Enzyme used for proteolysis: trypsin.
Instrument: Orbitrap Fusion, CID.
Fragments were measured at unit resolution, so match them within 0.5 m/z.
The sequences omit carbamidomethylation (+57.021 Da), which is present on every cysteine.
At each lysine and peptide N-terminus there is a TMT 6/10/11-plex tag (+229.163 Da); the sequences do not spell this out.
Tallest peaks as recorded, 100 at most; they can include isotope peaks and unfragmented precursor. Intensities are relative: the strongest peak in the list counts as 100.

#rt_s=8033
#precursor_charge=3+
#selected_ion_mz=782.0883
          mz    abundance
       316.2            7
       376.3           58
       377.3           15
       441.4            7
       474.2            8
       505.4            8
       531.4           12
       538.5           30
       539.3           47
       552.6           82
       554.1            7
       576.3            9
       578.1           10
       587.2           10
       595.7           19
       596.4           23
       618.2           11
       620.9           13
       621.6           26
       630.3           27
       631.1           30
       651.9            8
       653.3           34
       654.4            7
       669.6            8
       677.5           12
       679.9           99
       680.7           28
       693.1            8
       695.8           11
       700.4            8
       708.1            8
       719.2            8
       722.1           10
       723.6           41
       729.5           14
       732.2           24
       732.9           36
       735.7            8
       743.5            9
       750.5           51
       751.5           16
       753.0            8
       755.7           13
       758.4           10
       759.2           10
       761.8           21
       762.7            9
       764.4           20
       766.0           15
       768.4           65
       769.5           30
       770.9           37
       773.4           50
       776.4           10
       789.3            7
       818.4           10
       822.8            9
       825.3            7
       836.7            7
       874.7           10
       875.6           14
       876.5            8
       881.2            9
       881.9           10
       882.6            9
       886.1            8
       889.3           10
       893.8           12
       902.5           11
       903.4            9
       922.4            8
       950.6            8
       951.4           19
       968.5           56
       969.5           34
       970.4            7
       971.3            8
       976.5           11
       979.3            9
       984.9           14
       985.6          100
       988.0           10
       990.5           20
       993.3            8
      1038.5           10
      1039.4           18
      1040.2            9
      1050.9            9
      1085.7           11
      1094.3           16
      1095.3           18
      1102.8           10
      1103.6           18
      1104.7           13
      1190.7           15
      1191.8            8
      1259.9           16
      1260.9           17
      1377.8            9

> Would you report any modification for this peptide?
No.

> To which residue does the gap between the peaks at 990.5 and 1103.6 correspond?
Here the gap is 113.1, a match for leucine or isoleucine (L/I) with its residue mass of 113.1.

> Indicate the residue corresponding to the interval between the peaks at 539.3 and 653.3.
The spacing comes out at 114.0. That corresponds to asparagine (N), residue mass 114.0.

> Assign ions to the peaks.
- y1, 376.3
- y2, 539.3
- y3, 653.3
- y4, 768.4
- y5++, 441.4
- y6, 968.5
- y9++, 621.6
- y11++, 735.7
- b6, 776.4
- b8, 990.5
- b9, 1103.6
- b9++, 552.6
- y6-H2O, 950.6
- y6-NH3, 951.4
- b6-H2O, 758.4
- b11-H2O++, 630.3
- b12-H2O++, 679.9
- b13-H2O++, 723.6
- y1 iso1, 377.3
- y3 iso1, 654.4
- y4 iso1, 769.5
- y6 iso1, 969.5
- b9 iso1, 1104.7

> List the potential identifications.
1) LGSMTGVDISSVSLDNYK: 99%

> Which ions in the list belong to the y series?
y1, y2, y3, y4, y5, y6, y9 and y11.

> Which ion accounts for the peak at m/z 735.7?
The peak at m/z 735.7 belongs to y11++, i.e. the last 11 residues (DISSVSLDNYK), charge 2+.

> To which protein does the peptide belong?
mRNA (guanine-N(7))-methyltransferase (PAPYR_2366, A0ABQ8US10), residues 69 to 86.

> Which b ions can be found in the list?
b6, b8 and b9.